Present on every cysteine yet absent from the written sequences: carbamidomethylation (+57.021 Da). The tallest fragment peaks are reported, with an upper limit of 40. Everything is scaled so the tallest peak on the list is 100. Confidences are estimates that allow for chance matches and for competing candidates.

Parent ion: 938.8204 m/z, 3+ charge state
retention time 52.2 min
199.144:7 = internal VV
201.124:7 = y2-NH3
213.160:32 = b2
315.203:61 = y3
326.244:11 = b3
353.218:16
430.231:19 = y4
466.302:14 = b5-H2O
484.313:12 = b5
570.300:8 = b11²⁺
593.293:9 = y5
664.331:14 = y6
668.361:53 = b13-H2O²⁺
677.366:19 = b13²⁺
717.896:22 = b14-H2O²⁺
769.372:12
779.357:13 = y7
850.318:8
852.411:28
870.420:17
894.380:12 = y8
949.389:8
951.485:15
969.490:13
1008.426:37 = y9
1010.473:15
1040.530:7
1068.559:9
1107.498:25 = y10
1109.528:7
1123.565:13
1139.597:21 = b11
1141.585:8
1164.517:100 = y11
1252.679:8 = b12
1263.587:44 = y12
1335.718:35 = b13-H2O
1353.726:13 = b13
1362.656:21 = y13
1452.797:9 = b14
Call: VIISAPAKDEDLTVVVGVNDDAYDPAK - almost certain, 99%
PTMs: none; Molecular formula: C124H200N30O44; Calculated mass: 2813.4335 Da; Precursor mass error: +2.1 ppm; Share of listed intensity explained: 78%; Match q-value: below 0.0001; Source protein: Glyceraldehyde-3-phosphate dehydrogenase A (gapA, Q0RH05); Species: Frankia alni; Neutral mass: 2813.439 Da

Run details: Sample: Frankia alni ACN14a. Experimental condition: strain: ACN14a. Protease used: trypsin. The mass spectrometer used for acquisition was Q Exactive.